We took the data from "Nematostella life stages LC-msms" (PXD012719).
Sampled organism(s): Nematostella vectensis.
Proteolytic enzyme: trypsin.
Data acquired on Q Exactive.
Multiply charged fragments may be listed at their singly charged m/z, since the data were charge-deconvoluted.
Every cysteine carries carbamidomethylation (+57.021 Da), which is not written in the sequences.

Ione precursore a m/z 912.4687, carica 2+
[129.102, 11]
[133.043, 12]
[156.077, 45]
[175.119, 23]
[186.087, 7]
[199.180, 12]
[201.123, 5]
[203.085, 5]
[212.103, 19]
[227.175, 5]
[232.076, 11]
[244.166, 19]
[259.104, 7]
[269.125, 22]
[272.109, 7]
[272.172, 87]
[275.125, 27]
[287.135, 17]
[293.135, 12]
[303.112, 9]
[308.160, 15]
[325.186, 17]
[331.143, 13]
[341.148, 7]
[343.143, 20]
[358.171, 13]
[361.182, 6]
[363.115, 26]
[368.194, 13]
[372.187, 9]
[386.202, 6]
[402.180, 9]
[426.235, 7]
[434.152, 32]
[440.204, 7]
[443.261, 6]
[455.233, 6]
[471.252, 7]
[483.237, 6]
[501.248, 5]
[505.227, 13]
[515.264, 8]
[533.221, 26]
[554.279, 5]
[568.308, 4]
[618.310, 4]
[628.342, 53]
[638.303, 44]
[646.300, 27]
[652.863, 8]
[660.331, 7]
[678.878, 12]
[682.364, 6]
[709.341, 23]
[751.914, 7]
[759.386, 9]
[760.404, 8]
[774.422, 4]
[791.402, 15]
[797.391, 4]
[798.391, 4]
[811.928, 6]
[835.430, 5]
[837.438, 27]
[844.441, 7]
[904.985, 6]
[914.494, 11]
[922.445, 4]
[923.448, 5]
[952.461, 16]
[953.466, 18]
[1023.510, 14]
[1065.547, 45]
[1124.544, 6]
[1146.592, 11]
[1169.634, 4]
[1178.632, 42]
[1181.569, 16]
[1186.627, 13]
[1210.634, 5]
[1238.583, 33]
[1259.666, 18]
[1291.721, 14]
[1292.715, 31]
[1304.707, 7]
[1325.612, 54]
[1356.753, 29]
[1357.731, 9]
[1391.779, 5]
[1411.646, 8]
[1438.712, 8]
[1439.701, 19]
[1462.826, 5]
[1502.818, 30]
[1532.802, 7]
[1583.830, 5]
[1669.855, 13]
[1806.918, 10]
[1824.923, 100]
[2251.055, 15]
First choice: MACAVLLLDKAPTFHH - almost certain, 99%
Modifications: only the fixed ones | Theoretical neutral mass: 1822.9222 Da | Precursor error: +0.3 ppm | Protein's organism: Nematostella vectensis
What each peak is:
* 133.043 = C(cam) immonium
* 156.077 = y1+
* 203.085 = b2+
* 275.125 = y2-H2O+
* 293.135 = y2+
* 303.112 = internal-ACA
* 331.143 = internal-CAV
* 363.115 = b3+
* 402.180 = internal-ACAV
* 434.152 = b4+
* 440.204 = y3+
* 483.237 = internal-PTFH
* 505.227 = a5+
* 533.221 = b5+
* 618.310 = a6+
* 638.303 = y5+
* 646.300 = b6+
* 709.341 = y6+
* 759.386 = b7+
* 837.438 = y7+
* 952.461 = y8+
* 953.466 = y8+ 13C
* 1065.547 = y9+
* 1178.632 = y10+
* 1186.627 = b11+
* 1291.721 = y11+